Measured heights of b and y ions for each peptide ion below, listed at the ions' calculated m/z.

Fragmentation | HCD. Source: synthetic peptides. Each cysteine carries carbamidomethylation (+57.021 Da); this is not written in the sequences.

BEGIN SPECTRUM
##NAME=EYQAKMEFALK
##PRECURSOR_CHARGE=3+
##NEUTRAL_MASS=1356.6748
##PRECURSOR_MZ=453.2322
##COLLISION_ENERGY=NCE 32
m/z	norm. int.	Ion
147.113	999	y1
239.655	25	y4²⁺
260.197	524	y2
331.234	375	y3
433.744	337	y7²⁺
469.262	362	y8²⁺
478.302	549	y4
533.292	75	y9²⁺
607.345	425	y5
614.823	37	y10²⁺
738.385	887	y6
866.480	112	y7
937.518	62	y8
END SPECTRUM

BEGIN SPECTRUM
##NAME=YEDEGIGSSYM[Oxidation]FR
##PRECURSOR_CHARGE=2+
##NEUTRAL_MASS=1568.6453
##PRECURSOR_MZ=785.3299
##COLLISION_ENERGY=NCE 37
m/z	norm. int.	Ion
175.119	424	y1
293.113	878	b2
322.187	272	y2
408.140	726	b3
469.223	91	y3
537.183	30	b4
594.204	61	b5
632.286	91	y4
719.318	151	y5
806.350	182	y6
863.372	999	y7
976.456	121	y8
1033.477	242	y9
1162.520	61	y10
1277.547	91	y11
END SPECTRUM

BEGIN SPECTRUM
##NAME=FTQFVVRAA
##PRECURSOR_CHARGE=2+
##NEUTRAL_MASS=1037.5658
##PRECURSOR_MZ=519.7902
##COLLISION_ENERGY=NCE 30
m/z	norm. int.	Ion
161.092	20	y2
249.123	230	b2
258.169	30	y5²⁺
317.193	230	y3
377.182	120	b3
395.732	60	y7²⁺
416.262	390	y4
439.748	20	b7²⁺
446.256	40	y8²⁺
515.330	480	y5
524.250	40	b4
662.398	999	y6
722.387	20	b6
790.457	709	y7
891.505	140	y8
END SPECTRUM

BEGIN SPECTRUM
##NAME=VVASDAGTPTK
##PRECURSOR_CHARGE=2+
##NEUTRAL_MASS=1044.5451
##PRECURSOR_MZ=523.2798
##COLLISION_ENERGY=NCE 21
m/z	norm. int.	Ion
199.144	569	b2
270.181	90	b3
345.213	70	y3
357.213	20	b4
424.211	40	y9²⁺
446.261	10	y4
472.240	20	b5
473.746	40	y10²⁺
503.282	40	y5
543.277	20	b6
574.320	40	y6
689.346	60	y7
701.346	30	b8
776.378	160	y8
847.416	999	y9
946.484	50	y10
END SPECTRUM

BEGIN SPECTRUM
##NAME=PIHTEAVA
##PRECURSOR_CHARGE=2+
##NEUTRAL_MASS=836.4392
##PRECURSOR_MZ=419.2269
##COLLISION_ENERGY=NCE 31
m/z	norm. int.	Ion
189.123	160	y2
225.129	20	b4²⁺
289.650	410	b5²⁺
325.169	350	b6²⁺
348.203	250	b3
449.251	110	b4
578.293	430	b5
649.330	999	b6
748.399	40	b7
END SPECTRUM

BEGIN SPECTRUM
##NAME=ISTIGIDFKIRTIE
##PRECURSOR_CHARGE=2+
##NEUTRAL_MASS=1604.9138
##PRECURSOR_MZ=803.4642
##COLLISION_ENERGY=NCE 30
m/z	norm. int.	Ion
148.060	103	y1
201.123	103	b2
302.171	172	b3
415.255	69	b4
472.277	138	b5
511.287	69	y8²⁺
518.293	241	y4
567.830	69	y9²⁺
596.340	379	y10²⁺
622.872	69	b11²⁺
631.377	207	y5
652.882	276	y11²⁺
673.396	138	b12²⁺
700.388	69	b7
703.406	413	y12²⁺
729.938	172	b13²⁺
746.922	482	y13²⁺
759.472	276	y6
906.541	379	y7
1021.568	655	y8
1088.635	34	b10
1134.652	207	y9
1191.673	999	y10
1304.757	172	y11
1405.805	69	y12
1492.837	34	y13
END SPECTRUM

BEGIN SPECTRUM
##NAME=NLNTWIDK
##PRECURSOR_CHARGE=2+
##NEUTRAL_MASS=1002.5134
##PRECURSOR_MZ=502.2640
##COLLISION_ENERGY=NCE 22
m/z	norm. int.	Ion
147.113	40	y1
228.134	400	b2
262.140	100	y2
342.177	30	b3
375.224	60	y3
443.225	30	b4
445.243	90	y7²⁺
561.303	70	y4
629.304	10	b5
662.351	170	y5
776.394	999	y6
889.478	40	y7
END SPECTRUM

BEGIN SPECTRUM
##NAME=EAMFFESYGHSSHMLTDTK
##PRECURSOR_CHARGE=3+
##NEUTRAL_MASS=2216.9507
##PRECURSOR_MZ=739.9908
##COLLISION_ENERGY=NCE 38
m/z	norm. int.	Ion
147.113	450	y1
201.087	849	b2
248.160	999	y2
332.127	160	b3
363.187	180	y3
464.235	300	y4
577.319	240	y5
607.285	110	y11²⁺
708.360	170	y6
732.333	150	y13²⁺
796.854	30	y14²⁺
845.419	130	y7
932.451	100	y8
1019.483	230	y9
1156.542	40	y10
1213.563	130	y11
1463.658	40	y13
END SPECTRUM

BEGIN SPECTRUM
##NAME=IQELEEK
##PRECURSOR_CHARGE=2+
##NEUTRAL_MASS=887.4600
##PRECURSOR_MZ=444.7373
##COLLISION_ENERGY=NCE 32
m/z	norm. int.	Ion
147.113	300	y1
242.150	390	b2
259.645	20	y4²⁺
276.155	599	y2
371.193	160	b3
388.195	60	y6²⁺
405.198	260	y3
484.277	10	b4
518.282	400	y4
647.325	999	y5
775.383	659	y6
END SPECTRUM

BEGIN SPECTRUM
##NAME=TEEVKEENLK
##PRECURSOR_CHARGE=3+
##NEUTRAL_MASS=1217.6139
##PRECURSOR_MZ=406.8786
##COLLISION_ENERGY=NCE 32
m/z	norm. int.	Ion
147.113	999	y1
231.098	799	b2
260.197	270	y2
360.140	140	b3
374.240	220	y3
380.714	340	y6²⁺
430.248	240	y7²⁺
494.769	90	y8²⁺
503.282	280	y4
559.290	180	y9²⁺
632.325	839	y5
760.420	539	y6
859.488	170	y7
END SPECTRUM

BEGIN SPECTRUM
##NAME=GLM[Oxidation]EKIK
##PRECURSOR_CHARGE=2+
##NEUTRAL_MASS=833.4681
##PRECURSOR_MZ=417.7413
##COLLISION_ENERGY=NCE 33
m/z	norm. int.	Ion
147.113	856	y1
171.113	472	b2
260.197	318	y2
318.148	165	b3
332.689	187	y5²⁺
388.292	241	y3
389.231	198	y6²⁺
447.191	55	b4
517.334	439	y4
664.370	999	y5
688.370	55	b6
END SPECTRUM

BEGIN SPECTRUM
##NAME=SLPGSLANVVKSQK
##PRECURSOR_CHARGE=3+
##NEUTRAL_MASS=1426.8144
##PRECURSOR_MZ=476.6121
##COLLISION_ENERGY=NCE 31
m/z	norm. int.	Ion
147.113	206	y1
201.123	367	b2
275.171	44	y2
295.187	59	y5²⁺
344.721	15	y6²⁺
355.198	191	b4
362.203	323	y3
401.743	29	y7²⁺
437.261	118	y8²⁺
490.298	367	y4
493.803	29	y9²⁺
537.319	220	y10²⁺
565.830	602	y11²⁺
589.367	514	y5
614.356	999	y12²⁺
641.362	15	b13²⁺
688.435	147	y6
802.478	308	y7
873.515	323	y8
986.599	73	y9
1073.631	73	y10
1130.653	88	y11
END SPECTRUM

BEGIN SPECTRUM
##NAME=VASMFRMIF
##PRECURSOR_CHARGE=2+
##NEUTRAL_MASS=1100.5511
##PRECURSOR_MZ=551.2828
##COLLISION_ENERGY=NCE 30
m/z	norm. int.	Ion
166.086	180	y1
171.113	440	b2
258.145	110	b3
279.170	30	y2
346.681	30	b6²⁺
412.201	20	b7²⁺
566.312	60	y4
692.355	60	b6
713.380	260	y5
823.395	150	b7
844.421	160	y6
931.453	999	y7
936.479	90	b8
1002.490	350	y8
END SPECTRUM

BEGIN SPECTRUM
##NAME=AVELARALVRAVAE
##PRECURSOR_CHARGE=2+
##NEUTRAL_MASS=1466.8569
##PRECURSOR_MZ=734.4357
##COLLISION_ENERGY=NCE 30
m/z	norm. int.	Ion
148.060	579	y1
171.113	450	b2
219.098	549	y2
300.155	370	b3
413.239	120	b4
462.287	80	b9²⁺
484.277	110	b5
540.338	519	b10²⁺
545.304	130	y5
575.856	310	b11²⁺
584.862	879	y11²⁺
625.391	320	b12²⁺
640.378	170	b6
644.373	120	y6
649.383	80	y12²⁺
660.909	999	b13²⁺
711.415	130	b7
757.457	200	y7
824.499	150	b8
828.494	370	y8
923.567	140	b9
END SPECTRUM